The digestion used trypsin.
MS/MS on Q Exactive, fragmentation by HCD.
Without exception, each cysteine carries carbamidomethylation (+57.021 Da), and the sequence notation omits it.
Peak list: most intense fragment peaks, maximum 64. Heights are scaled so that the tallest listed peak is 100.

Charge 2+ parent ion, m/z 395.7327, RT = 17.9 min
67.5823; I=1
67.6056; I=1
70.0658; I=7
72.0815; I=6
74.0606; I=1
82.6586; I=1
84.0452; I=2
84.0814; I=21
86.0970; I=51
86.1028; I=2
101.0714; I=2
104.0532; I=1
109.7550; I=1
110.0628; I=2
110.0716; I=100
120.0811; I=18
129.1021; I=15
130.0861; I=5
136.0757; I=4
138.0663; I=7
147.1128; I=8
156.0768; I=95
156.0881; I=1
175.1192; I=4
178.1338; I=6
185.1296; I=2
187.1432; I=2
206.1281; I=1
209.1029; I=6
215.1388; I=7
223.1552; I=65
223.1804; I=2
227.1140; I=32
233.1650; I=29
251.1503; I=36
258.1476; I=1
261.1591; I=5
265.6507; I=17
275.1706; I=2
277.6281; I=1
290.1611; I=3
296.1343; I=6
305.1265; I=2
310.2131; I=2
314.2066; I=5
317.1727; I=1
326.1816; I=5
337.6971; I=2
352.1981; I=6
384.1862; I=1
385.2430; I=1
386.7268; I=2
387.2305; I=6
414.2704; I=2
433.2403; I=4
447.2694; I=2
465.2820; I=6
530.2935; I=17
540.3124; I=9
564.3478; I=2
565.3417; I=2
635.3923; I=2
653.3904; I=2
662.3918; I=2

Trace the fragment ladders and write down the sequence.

The neutral mass of the precursor (m/z 395.7327, 2+) is 789.451 Da.

Here is the y series, read from the C-terminus and starting from water plus a proton (19.018):
y1 156.0768: +137.0590 = H
y2 227.1140: +71.0372 = A
y3 326.1816: +99.0676 = V
y5 540.3124: +214.1308 = perhaps L/I + T (order unknown)
Delta (MH+ - last y): 250.15 = perhaps H + L/I (order unknown)

b ladder from the N-terminus, baseline proton = 1.007:
b2 251.1503: +250.1430 = perhaps H + L/I (order unknown)
b3 352.1981: +101.0478 = T
b4 465.2820: +113.0839 = L/I
b5 564.3478: +99.0658 = V
b6 635.3923: +71.0445 = A
What is left from the last b ion to MH+ less water: 137.06 = H

From these steps alone: [250.1430]TLVAH. L is written for L/I.

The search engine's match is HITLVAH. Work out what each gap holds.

HI weighs 250.143, for the gap of 250.1430.
Its calculated mass is 789.450 Da, and the precursor gives 789.451.

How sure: 0.98
Interpreted peaks: 110.07 imm(H), 156.08 y1, 223.16 a2, 86.10 imm(L/I), 251.15 b2, 227.11 y2, 540.31 y5, 138.07 y1-H2O, 215.14 int IT, 209.10 y2-H2O, 72.08 imm(V), 352.20 b3, 465.28 b4, 326.18 y3, 314.21 int TLV, 564.35 b5, 447.27 b4-H2O, 187.14 int IT-CO, 386.73 parent-H2O^2, 635.39 b6, 74.06 imm(T), 385.24 int TLVA